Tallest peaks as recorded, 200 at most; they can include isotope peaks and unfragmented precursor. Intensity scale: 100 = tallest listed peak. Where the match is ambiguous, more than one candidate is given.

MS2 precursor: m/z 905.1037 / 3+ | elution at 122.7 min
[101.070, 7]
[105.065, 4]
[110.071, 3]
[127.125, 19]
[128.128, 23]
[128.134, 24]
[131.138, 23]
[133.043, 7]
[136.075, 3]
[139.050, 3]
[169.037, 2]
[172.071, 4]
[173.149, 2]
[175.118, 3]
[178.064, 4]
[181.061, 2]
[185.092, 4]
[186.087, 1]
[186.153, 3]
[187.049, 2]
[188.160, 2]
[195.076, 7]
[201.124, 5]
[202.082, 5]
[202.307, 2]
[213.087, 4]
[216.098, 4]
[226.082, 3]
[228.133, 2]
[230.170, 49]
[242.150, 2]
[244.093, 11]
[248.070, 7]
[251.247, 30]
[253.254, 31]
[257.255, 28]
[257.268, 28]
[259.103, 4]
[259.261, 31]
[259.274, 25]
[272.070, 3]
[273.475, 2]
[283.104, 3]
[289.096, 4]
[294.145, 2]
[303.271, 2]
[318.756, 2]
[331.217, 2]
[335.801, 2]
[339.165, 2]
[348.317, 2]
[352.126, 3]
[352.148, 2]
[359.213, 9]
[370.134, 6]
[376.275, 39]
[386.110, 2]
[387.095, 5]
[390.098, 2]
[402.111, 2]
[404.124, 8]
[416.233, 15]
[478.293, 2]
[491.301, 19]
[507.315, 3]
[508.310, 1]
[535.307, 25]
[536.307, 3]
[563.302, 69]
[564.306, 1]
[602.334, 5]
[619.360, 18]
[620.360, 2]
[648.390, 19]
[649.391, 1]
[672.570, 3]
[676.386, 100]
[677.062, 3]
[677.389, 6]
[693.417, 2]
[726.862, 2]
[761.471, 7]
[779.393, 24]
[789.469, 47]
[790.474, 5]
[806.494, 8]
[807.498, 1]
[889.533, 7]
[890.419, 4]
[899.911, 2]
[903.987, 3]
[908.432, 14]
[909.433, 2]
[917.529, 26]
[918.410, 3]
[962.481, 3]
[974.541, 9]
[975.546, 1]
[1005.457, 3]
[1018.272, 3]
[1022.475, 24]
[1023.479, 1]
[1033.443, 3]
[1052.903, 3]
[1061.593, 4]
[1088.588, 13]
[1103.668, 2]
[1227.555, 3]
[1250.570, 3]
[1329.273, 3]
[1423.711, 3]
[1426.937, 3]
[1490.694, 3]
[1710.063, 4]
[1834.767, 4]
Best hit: [+229.1629]-EGFLLQGNSC[+57.0215]QDINEC[+57.0215]QDK[+229.1629], secure, 99%
PTMs: a TMT 6/10/11-plex tag on the N-terminus, carbamidomethylation on C10, carbamidomethylation on C16 and a TMT 6/10/11-plex tag on K19; Molecular formula: C107[13C]8H183N29[15N]2O40S2; Calculated mass: 2712.2889 Da; Error: +0.1 ppm; Explained intensity: 68%; From protein: Low-density lipoprotein receptor-related protein 4 (MGAL_10B090227, A0A8B6H8C3); Precursor neutral mass: 2712.289 Da; Order taken from the database: S9-I13
Annotation: 101.070 [imm Q] | 127.125 [reporter ion] | 128.128 [reporter ion] | 128.134 [reporter ion] | 131.138 [reporter ion] | 133.043 [imm C(cam)] | 172.071 [int GN] | 186.087 [int QG] | 202.082 [int NS] | 216.098 [int QD-CO] | 228.133 [int IN] | 230.170 [whole tag] | 242.150 [int LQ] | 244.093 [int QD] | 248.070 [int SC[+57.0215]] | 259.103 [int GNS] | 289.096 [int C[+57.0215]Q] | 331.217 [a1] | 359.213 [b1] | 376.275 [y1] | 404.124 [int C[+57.0215]QD] | 416.233 [b2] | 491.301 [y2] | 535.307 [a3] | 536.307 [a3 M+1] | 563.302 [b3] | 564.306 [b3 M+1] | 602.334 [y3-NH3] | 619.360 [y3] | 620.360 [y3 M+1] | 648.390 [a4] | 649.391 [a4 M+1] | 676.386 [b4] | 677.389 [b4 M+1] | 761.471 [a5] | 779.393 [y4] | 789.469 [b5] | 790.474 [b5 M+1] | 889.533 [a6] | 890.419 [y5-H2O] | 908.432 [y5] | 909.433 [y5 M+1] | 917.529 [b6] | 974.541 [b7] | 975.546 [b7 M+1] | 1005.457 [y6-NH3] | 1022.475 [y6] | 1023.479 [y6 M+1] | 1088.588 [b8]

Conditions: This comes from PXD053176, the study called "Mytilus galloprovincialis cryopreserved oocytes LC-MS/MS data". This sample is of Mytilus galloprovincialis origin. Sample details: material: oocytes; multiplexed conditions: seawater control, DMSO 1.5 M, ethylene glycol 1.5 M, each cryoprotectant with flash freezing or monitored slow freezing; fraction: 3. Protease used: trypsin. Spectrometer: LTQ Orbitrap Elite.